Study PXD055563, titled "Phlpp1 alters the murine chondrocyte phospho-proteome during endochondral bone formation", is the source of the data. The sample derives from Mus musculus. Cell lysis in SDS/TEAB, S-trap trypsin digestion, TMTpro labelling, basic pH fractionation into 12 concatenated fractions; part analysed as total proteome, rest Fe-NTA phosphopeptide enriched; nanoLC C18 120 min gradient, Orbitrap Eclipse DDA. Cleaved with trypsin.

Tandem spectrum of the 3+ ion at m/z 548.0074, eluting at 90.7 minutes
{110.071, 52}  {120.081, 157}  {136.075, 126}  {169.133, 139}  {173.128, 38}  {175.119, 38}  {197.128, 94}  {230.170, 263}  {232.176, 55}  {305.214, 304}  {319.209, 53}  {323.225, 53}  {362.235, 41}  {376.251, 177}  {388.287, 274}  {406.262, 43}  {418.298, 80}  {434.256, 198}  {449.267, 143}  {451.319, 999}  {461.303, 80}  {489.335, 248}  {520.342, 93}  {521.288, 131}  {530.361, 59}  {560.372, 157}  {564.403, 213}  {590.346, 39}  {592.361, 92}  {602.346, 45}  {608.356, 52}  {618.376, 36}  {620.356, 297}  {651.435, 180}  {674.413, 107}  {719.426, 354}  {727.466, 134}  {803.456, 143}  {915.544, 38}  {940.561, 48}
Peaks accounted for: 136.08 [immonium Y]; 169.13 [int VP-CO]; 197.13 [int VP]; 305.21 [intact tag]; 406.26 [a1]; 434.26 [b1]; 451.32 [y1]; 521.29 [b2]; 564.40 [y2]; 592.36 [a3]; 602.35 [b3-H2O]; 620.36 [b3]; 719.43 [b4]; 727.47 [y3]; 915.54 [b6]
Proposed peptide: [+304.2071]-ESVVPVYIK[+304.2071], 99%
PTMs: a TMTpro tag on the N-terminus and a TMTpro tag on K9 | Molecular formula: C65[13C]14H130N12[15N]4O20 | Calculated monoisotopic mass: 1640.9998 Da | Matched intensity: 55% | Backbone bonds with an ion: 7 of 8 | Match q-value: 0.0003 | Protein: FAT atypical cadherin 1 (Fat1, A0A1L1SQU7) | Protein's organism: Mus musculus | Neutral mass: 1641.000 Da | Order taken from the database: P5-V6